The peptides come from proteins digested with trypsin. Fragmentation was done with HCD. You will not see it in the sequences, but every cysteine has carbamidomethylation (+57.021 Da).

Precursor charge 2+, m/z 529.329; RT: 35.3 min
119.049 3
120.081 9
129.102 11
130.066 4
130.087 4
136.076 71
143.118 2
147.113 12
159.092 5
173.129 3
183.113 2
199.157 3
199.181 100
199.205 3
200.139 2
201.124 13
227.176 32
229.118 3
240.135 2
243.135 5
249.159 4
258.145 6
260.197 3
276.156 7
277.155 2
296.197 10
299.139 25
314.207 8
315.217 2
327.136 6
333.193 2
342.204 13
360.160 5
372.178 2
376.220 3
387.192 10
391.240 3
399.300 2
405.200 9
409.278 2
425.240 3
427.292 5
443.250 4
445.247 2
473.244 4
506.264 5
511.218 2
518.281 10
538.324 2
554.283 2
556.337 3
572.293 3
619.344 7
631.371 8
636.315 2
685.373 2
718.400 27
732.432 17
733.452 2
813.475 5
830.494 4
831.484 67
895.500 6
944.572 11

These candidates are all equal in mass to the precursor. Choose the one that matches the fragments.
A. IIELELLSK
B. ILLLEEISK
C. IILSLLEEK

C
Totals of matched b and y ions: 4 for A, 5 for B and 10 for C.

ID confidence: 99%
Fragment assignments:
129.10	y1-H2O
130.09	y1-NH3
147.11	y1
173.13	LS-CO internal
183.11	LS-H2O internal
199.18	a2
201.12	LS internal
227.18	b2
243.14	LE internal
258.15	y2-H2O
276.16	y2
296.20	ILS-H2O internal
314.21	ILS internal
372.18	LEE internal
387.19	y3-H2O
399.30	a4
405.20	y3
409.28	b4-H2O
427.29	b4
443.25	SLLE internal
518.28	y4
631.37	y5
718.40	y6
813.48	y7-H2O
831.48	y7
944.57	y8